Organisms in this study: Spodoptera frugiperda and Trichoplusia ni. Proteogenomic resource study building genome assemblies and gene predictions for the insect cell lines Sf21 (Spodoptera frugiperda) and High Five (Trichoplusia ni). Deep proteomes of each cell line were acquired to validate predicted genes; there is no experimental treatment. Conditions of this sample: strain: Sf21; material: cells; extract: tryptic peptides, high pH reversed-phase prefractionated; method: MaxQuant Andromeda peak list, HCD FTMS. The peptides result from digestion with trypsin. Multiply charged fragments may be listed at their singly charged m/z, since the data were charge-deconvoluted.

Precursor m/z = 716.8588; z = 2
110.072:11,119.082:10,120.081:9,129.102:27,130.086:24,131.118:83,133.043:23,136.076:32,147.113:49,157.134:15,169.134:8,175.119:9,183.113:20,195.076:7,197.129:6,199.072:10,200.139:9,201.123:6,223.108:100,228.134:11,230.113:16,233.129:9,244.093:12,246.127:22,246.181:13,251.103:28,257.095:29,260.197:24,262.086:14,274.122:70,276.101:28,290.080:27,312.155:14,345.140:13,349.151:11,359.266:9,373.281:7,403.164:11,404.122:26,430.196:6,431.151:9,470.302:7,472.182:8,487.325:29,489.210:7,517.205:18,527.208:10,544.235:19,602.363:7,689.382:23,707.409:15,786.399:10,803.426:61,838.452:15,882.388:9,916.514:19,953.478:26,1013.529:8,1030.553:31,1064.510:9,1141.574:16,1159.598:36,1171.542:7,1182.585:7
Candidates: {"LC(cam)ENINSDNLLK": "99%"}
Elemental formula: C59H101N17O22S | Theoretical neutral mass: 1431.7028 Da | Precursor mass error: +0.2 ppm | Explained intensity: 43% | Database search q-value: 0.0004 | Stretches of unproven order: L1-C2, S7-D8
Annotated peaks: {"147.113": "y1 +K", "260.197": "y2 +L", "373.281": "y3 +L", "487.325": "y4 +N", "689.382": "y6 +SD", "803.426": "y7 +N", "916.514": "y8 +I", "1030.553": "y9 +N", "1159.598": "y10 +E", "274.122": "b2 +LC(cam)", "403.164": "b3 +E", "517.205": "b4 +N", "129.102": "y1-H2O", "130.086": "y1-NH3", "470.302": "y4-NH3", "786.399": "y7-NH3", "1013.529": "y9-NH3", "246.127": "a2", "489.210": "a4", "404.122": "int. C(cam)EN", "430.196": "int. INSD", "431.151": "int. NSDN", "133.043": "imm(C(cam))"}